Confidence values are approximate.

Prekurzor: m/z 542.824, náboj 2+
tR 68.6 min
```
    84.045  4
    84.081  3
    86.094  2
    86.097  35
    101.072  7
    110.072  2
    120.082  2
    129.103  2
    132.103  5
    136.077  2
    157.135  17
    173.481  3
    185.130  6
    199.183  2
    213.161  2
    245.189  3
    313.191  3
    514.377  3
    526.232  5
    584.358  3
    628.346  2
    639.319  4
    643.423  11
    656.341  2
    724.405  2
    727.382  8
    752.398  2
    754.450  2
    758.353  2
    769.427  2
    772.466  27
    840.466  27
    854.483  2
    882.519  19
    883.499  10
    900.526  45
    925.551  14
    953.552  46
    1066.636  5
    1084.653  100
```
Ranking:
1. ALQEERLLL, 0.99
Modifications: none; Elemental formula: C48H85N13O15; Calculated monoisotopic mass: 1083.6288 Da; Cleavages seen: 7 of 8; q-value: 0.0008; Taxon: Homo sapiens; Neutral mass: 1083.633 Da
Peak annotations: 84.045 = imm(E-H2O); 86.097 = imm(L/I); 101.072 = imm(Q); 132.103 = y1; 157.135 = a2; 185.130 = b2; 245.189 = y2; 313.191 = b3; 514.377 = y4; 643.423 = y5; 727.382 = b6; 754.450 = y6-H2O; 772.466 = y6; 840.466 = b7; 882.519 = y7-H2O; 883.499 = y7-NH3; 900.526 = y7; 925.551 = a8; 953.552 = b8; 1084.653 = p

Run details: Organism of origin: Homo sapiens. Experimental condition: run type: fraction series; strain: SK-N-MC expressing HLA-A*02:01; material: cells; health: Ewing sarcoma; treatment: untreated; extract: HLA class I peptides (bb7.2 immunoprecipitation); fraction: 6. No protease was added before measurement. Measurements were performed with Orbitrap Fusion as the instrument.